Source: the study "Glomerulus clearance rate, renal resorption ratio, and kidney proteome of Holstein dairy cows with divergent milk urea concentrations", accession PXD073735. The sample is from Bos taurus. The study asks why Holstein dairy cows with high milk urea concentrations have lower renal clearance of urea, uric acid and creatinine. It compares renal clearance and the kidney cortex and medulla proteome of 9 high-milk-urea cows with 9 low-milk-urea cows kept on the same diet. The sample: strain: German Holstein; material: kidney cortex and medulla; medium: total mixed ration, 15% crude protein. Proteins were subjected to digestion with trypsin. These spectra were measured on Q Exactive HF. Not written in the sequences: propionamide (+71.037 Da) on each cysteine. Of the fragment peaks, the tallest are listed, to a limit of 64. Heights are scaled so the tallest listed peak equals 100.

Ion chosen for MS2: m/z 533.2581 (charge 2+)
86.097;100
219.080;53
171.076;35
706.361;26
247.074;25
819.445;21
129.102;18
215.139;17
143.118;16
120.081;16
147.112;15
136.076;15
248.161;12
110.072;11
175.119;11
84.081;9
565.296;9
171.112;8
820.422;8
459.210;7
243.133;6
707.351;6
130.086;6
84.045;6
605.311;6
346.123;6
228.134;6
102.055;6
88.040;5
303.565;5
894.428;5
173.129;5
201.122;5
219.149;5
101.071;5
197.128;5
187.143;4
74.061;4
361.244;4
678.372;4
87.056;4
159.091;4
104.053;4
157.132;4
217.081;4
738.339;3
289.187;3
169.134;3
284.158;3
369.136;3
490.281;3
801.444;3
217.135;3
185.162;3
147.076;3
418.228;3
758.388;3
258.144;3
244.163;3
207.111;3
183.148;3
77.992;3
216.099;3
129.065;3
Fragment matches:
y1: 147.112
y2: 248.161
y3: 361.244
y5: 605.311
y6: 706.361
y7: 819.445
b2: 247.074
y1-H2O: 129.102
y1-NH3: 130.086
a1: 88.040
a2: 219.080
internal LT-CO: 187.143
internal LT-H2O: 197.128
internal LT: 215.139
internal TD: 217.081
internal EI: 243.133
internal TDE: 346.123
internal LTDE: 459.210
imm T: 74.061
imm E-H2O: 84.045
imm K-NH3: 84.081
imm L/I: 86.097
imm E: 102.055
imm M: 104.053
Likeliest peptide: DMLTDEITK
Match probability: 99%
Modifications: none
Theoretical neutral mass: 1064.5060 Da
Source protein: Focadhesin (FOCAD, A0A3Q1MN26)
Protein positions: 999-1007
Observed mass: 1064.502 Da